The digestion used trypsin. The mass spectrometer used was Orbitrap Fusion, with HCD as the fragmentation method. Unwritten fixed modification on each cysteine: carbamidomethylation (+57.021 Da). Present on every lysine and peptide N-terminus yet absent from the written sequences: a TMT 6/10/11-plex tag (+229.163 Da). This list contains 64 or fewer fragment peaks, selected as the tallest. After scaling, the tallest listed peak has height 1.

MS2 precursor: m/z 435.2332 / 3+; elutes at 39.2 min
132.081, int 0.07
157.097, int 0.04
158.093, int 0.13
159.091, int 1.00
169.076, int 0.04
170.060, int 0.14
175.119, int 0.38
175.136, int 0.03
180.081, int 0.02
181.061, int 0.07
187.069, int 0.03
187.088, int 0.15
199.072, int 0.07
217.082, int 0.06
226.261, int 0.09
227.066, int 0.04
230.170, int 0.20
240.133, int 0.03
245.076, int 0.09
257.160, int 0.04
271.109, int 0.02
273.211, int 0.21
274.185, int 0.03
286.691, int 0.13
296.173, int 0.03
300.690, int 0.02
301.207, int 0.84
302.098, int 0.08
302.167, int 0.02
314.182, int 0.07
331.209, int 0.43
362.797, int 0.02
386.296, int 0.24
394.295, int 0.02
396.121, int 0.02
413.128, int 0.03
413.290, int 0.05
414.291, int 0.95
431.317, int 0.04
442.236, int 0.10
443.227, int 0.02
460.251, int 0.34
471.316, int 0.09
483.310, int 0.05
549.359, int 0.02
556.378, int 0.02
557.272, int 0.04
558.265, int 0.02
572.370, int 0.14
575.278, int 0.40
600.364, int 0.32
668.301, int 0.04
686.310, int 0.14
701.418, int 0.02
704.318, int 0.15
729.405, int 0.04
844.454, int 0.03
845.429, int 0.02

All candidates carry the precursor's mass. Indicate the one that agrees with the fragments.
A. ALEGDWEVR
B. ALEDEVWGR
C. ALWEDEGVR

Best fit: C
Series b and y, matched ions: 5 for A, 3 for B and 10 for C.

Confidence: 0.99
Peaks accounted for:
157.097: int(GV)
158.093: y1-17
159.091: immonium W
175.119: y1
187.069: int(EG)
217.082: int(ED-28)
227.066: int(ED-18)
230.170: intact tag
245.076: int(ED)
257.160: y2-17
273.211: a1
274.185: y2
301.207: b1
302.098: int(DEG)
314.182: y3-17
331.209: y3
386.296: a2
414.291: b2
442.236: y4-18
443.227: y4-17
460.251: y4
557.272: y5-18
572.370: a3
575.278: y5
600.364: b3
686.310: y6-18
701.418: a4
704.318: y6
729.405: b4